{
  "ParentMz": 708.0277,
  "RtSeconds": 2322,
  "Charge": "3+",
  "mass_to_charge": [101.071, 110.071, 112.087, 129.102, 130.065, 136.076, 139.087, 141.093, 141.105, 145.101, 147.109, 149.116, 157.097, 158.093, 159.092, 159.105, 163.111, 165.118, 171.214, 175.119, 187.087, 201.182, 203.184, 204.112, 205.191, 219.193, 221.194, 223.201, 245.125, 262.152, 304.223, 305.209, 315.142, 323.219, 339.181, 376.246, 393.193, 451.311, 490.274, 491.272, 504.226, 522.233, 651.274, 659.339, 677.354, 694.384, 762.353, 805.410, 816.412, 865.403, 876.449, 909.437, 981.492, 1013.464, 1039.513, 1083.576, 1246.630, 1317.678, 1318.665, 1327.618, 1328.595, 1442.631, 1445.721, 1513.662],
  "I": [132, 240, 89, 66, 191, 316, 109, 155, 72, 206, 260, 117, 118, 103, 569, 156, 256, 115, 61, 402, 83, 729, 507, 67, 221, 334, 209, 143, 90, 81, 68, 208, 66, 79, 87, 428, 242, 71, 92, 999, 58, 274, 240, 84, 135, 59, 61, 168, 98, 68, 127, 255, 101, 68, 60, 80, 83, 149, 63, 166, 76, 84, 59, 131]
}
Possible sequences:
  (itraq8)-ADWQAYK(itraq8)EEMSR: confident, 99%
PTMs: an iTRAQ 8-plex tag on the N-terminus and an iTRAQ 8-plex tag on K7 | Molecular formula: C79[13C]14H144N24[15N]2O28S | Precursor mass error: -7.6 ppm | Backbone bonds with an ion: 11 of 11 | Neutral mass: 2121.061 Da | Order not shown by the fragments: none
Marked peaks: [(175.119, "y1 +R"), (262.152, "y2 +S"), (393.193, "y3 +M"), (522.233, "y4 +E"), (651.274, "y5 +E"), (1083.576, "y6 +K(itraq8)"), (1246.630, "y7 +Y"), (1317.678, "y8 +A"), (659.339, "y8^2"), (1445.721, "y9 +Q"), (816.412, "y10^2 +W"), (376.246, "b1 +(itraq8)-A"), (491.272, "b2 +D"), (677.354, "b3 +W"), (805.410, "b4 +Q"), (876.449, "b5 +A"), (1039.513, "b6 +Y"), (158.093, "y1-NH3"), (245.125, "y2-NH3"), (504.226, "y4-H2O"), (865.403, "y11-NH3^2"), (315.142, "int. WQ"), (101.071, "immonium Q"), (112.087, "immonium R-NH3"), (136.076, "immonium Y"), (159.092, "immonium W")]

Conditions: The sample material stems from Capra hircus. The sample: strain: Anhui white goat; material: ovary; itraq mix: prepubertal and pubertal ovaries. Digestion: trypsin. Instrument of acquisition: Q Exactive HF.